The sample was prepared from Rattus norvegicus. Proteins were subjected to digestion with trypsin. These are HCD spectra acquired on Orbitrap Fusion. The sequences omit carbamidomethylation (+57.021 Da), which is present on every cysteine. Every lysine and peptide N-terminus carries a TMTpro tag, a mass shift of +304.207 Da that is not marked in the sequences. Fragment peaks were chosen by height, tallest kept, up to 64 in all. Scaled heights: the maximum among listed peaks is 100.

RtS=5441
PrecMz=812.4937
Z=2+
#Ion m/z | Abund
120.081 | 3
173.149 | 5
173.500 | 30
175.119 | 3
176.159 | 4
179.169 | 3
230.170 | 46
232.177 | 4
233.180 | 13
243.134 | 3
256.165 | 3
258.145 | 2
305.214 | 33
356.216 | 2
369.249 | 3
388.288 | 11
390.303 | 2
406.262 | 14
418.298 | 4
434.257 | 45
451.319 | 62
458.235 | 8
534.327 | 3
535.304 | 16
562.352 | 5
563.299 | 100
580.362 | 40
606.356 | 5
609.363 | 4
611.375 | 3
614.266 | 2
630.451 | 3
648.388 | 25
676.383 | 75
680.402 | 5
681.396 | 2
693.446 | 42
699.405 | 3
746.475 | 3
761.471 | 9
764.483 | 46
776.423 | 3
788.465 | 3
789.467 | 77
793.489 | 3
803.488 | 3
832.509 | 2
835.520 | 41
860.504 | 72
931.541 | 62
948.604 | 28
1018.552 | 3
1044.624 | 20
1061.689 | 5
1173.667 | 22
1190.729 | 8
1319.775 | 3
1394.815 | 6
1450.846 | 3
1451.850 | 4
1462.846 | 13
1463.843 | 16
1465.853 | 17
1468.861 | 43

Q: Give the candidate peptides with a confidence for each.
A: EEILAALEK - 0.99

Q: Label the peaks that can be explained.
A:
ion	m/z
b2+	563.299
b4+	789.467
b3+	676.383
b5+	860.504
y1+	451.319
b6+	931.541
y4+	764.483
b1+	434.257
y3+	693.446
y5+	835.520
y2+	580.362
whole tag	305.214
y6+	948.604
a3+	648.388
b8+	1173.667
b7+	1044.624
a2+	535.304
a1+	406.262
a4+	761.471
y8+	1190.729
y7+	1061.689
y2-H2O+	562.352
precursor-H2O++	803.488
internal EI	243.134
internal ILAA	369.249
y4-H2O+	746.475
internal LAA	256.165
internal EIL	356.216
a5+	832.509